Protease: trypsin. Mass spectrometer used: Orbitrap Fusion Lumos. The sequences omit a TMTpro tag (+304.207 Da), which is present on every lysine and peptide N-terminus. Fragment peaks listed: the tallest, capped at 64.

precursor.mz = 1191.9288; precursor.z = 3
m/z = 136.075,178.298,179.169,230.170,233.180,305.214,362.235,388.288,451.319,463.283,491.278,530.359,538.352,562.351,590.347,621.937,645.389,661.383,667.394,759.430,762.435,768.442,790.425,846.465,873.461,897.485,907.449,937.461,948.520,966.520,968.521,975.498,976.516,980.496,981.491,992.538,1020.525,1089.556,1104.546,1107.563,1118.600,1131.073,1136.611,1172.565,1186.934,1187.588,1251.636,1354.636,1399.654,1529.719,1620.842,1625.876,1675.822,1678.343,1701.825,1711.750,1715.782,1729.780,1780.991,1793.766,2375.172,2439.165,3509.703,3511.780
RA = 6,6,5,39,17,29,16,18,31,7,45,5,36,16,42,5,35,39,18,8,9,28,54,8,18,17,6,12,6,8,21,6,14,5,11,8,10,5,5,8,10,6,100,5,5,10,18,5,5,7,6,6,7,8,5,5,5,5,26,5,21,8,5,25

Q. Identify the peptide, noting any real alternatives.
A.
* GEVAEM[+15.9949]FSYEESNPKDPAAETESK, 99%

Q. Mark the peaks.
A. immonium Y (136.075), cleaved tag (305.214), b1 (362.235), y1 (451.319), a2 (463.283), b2 (491.278), int(PK) (530.359), y2 (538.352), a3 (562.351), b3 (590.347), int(PKD) (645.389), b4 (661.383), y3 (667.394), int(NPKD) (759.430), a5 (762.435), y4 (768.442), b5 (790.425), b6-CH4SO (873.461), y5 (897.485), b6 (937.461), y6 (968.521), b7-CH4SO (1020.525), b8-CH4SO (1107.563), y8-H2O (1118.600), y8 (1136.611), y9 (1251.636), b13-CH4SO (1729.780), y11 (1780.991)

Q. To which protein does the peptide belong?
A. Signal peptide peptidase (Hm13, Q9D8V0), residues 338 to 361.